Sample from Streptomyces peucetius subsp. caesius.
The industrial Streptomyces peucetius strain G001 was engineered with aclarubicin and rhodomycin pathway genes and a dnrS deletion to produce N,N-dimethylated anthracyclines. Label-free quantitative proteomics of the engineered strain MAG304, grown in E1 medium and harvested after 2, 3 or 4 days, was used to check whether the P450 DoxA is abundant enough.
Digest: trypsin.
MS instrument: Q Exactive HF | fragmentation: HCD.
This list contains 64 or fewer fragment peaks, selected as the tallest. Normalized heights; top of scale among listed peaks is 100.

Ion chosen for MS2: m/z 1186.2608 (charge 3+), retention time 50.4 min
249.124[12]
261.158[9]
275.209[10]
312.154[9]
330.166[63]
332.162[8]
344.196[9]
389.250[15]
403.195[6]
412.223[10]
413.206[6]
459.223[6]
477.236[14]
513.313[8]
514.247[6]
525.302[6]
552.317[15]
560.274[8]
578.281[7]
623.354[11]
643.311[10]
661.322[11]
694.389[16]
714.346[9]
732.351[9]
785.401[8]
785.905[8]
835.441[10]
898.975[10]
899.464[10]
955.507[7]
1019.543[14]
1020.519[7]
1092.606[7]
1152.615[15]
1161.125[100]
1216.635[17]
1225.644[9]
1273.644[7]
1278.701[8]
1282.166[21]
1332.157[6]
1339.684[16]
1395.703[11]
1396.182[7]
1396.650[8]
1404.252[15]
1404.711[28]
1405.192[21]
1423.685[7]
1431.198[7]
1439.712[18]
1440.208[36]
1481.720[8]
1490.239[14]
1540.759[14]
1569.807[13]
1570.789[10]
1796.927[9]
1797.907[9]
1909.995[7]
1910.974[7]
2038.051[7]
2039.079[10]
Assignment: SEIFTTAEDNQPSVQIQVYQGEREIAAYNKK (0.99)
PTMs: none; Precursor mass error: +3.5 ppm; Share of listed intensity explained: 72%; Bonds covered: 18 of 30; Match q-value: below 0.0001; Source protein: Chaperone protein DnaK (dnaK, A0ABY6IGM5); Neutral mass: 3555.761 Da; Stretches of unproven order: S1-I3, A7-E8, N10-Q11, P12-V14, Q17-V18, Y19-Q20, G21-E22, R23-I25
Fragment annotation:
* 275.21 = y2+
* 389.25 = y3+
* 552.32 = y4+
* 623.35 = y5+
* 694.39 = y6+
* 1092.61 = y9+
* 1278.70 = y11+
* 1569.81 = y13+
* 785.40 = y13++
* 1796.93 = y15+
* 898.98 = y15++
* 1910.00 = y16+
* 955.51 = y16++
* 2038.05 = y17+
* 1019.54 = y17++
* 1161.13 = y20++
* 1282.17 = y22++
* 1339.68 = y23++
* 1439.71 = y25++
* 1490.24 = y26++
* 1540.76 = y27++
* 330.17 = b3+
* 477.24 = b4+
* 578.28 = b5+
* 1152.62 = y20-NH3++
* 1216.64 = y21-NH3++
* 1273.64 = y22-NH3++
* 1395.70 = y24-NH3++
* 1431.20 = y25-NH3++
* 1481.72 = y26-NH3++
* 312.15 = b3-H2O+
* 459.22 = b4-H2O+
* 560.27 = b5-H2O+
* 661.32 = b6-H2O+
* 732.35 = b7-H2O+
* 1423.69 = b25-NH3++
* 249.12 = int FT
* 261.16 = int IF
* 525.30 = int PSVQI
* 785.91 = y13++ isotope
* 1440.21 = y25++ isotope